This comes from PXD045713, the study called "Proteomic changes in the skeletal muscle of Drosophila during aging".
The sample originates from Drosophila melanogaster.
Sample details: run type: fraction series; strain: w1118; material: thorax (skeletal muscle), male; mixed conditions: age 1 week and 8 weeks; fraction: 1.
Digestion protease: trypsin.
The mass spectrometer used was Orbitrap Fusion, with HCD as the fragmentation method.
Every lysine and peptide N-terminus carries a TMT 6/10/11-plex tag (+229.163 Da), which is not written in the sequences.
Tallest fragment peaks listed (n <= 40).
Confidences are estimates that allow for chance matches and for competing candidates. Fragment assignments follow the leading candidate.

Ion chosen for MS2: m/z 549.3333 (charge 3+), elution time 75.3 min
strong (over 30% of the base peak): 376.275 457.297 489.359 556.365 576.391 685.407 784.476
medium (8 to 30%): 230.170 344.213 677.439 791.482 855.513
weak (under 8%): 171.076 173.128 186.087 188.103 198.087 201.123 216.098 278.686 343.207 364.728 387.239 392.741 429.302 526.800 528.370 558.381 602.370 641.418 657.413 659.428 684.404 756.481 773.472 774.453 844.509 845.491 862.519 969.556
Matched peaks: internal SL-28 at 173.128, internal AN at 186.087, internal NT-28 at 188.103, internal NT-18 at 198.087, internal SL at 201.123, internal NT at 216.098, tag ion at 230.170, b1 at 344.213, y1 at 376.275, y5-18^2+ at 387.239, a2 at 429.302, b2 at 457.297, y2 at 489.359, a3 at 528.370, b3 at 556.365, y3-18 at 558.381, y3 at 576.391, a4 at 657.413, y4-18 at 659.428, y4 at 677.439, b4 at 685.407, a5 at 756.481, y5-18 at 773.472, y5-17 at 774.453, b5 at 784.476, y5 at 791.482, y6-18 at 844.509, y6-17 at 845.491, b6 at 855.513, y6 at 862.519, b7 at 969.556
Best candidate: NLVEVANTSLK (0.99)
Calculated mass: 1644.9816 Da; Precursor error: -2.2 ppm; Matched intensity: 95%; Species: Drosophila melanogaster; Precursor neutral mass: 1644.978 Da; Residues whose order the peaks leave open: none